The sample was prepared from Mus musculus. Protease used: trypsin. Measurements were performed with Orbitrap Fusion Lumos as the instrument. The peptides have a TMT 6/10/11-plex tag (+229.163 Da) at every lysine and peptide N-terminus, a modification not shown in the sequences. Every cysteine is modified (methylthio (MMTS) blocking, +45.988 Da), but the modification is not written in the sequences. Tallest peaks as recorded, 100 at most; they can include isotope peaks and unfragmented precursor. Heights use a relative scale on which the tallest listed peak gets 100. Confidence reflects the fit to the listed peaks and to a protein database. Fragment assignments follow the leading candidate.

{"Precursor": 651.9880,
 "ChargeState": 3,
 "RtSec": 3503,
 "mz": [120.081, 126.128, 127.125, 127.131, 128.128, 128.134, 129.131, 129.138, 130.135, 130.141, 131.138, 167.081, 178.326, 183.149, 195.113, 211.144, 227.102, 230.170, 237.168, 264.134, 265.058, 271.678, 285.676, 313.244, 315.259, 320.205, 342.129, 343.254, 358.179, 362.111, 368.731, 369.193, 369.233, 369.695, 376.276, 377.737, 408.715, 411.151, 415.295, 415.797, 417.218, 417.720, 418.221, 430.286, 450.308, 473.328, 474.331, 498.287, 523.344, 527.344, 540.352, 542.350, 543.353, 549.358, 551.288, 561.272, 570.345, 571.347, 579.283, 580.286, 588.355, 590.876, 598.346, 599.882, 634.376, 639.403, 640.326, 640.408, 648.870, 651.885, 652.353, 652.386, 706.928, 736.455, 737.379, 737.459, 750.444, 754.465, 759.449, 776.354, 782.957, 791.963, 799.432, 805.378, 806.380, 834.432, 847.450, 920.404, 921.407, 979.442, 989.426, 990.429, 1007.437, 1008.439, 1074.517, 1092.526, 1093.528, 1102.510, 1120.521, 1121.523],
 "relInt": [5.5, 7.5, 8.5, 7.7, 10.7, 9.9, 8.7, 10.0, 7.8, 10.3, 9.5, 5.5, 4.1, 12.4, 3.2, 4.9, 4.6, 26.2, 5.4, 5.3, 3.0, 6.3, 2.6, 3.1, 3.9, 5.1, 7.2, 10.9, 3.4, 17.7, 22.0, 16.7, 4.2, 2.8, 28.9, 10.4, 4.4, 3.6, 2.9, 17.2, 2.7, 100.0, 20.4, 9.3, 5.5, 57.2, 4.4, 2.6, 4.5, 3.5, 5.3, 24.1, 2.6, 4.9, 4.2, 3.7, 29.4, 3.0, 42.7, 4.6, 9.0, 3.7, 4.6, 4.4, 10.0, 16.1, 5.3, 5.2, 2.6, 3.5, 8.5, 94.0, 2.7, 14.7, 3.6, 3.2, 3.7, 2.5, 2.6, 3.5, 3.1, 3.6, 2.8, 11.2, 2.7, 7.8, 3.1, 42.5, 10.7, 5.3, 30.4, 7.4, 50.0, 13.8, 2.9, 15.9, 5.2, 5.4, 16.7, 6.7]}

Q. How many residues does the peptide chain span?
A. A total of 13 residues.

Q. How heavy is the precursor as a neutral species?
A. Applying (m/z − 1.00728) × 3 yields 1952.942 Da.

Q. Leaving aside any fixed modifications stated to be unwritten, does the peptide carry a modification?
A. Yes. Present: phosphorylation on S11.

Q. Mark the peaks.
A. y1 +K 376.276; y2 +P 473.328; y2^2 237.168; y3 +S(+79.97) 640.326; y4 +P 737.379; y4^2 369.193; y5 +P 834.432; y5^2 417.720; b1 +L 343.254; b2 +S 430.286; b3 +C 579.283; b5 +PE 805.378; b6 +D 920.404; b7 +S 1007.437; b8 +L 1120.521; y3-H3PO4 542.350; y3-H3PO4^2 271.678; y4-H3PO4 639.403; y4-H3PO4^2 320.205; y5-H3PO4 736.455; y5-H3PO4^2 368.731; y5-H2O^2 408.715; b3-H2O 561.272; b7-H2O 989.426; b8-H2O 1102.510; a1 315.259; a3 551.288; a7 979.442; a8 1092.526; internal LP-CO 183.149; internal PP 195.113; internal LP 211.144; internal PE 227.102; internal PS(+79.97) 265.058; internal PED 342.129; internal PPS(+79.97) 362.111; tag ion 230.170; tag reporter 126.128; tag reporter 127.125; tag reporter 127.131; tag reporter 128.128; tag reporter 128.134; tag reporter 129.131; tag reporter 129.138; tag reporter 130.135; tag reporter 130.141; tag reporter 131.138; y5-H3PO4^2 isotope 369.233; y4^2 isotope 369.695; y5^2 isotope 418.221; y2 isotope 474.331; y3-H3PO4 isotope 543.353; b3 isotope 580.286; y4-H3PO4 isotope 640.408; y5-H3PO4 isotope 737.459; b5 isotope 806.380; b6 isotope 921.407; b7-H2O isotope 990.429; b7 isotope 1008.439; a8 isotope 1093.528; b8 isotope 1121.523

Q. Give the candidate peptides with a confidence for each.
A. LSCPEDSLPPS(+79.97)PK
Est. probability: 99%

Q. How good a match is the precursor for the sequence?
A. Using the theoretical m/z of 651.9871, one obtains an error of +1.4 ppm.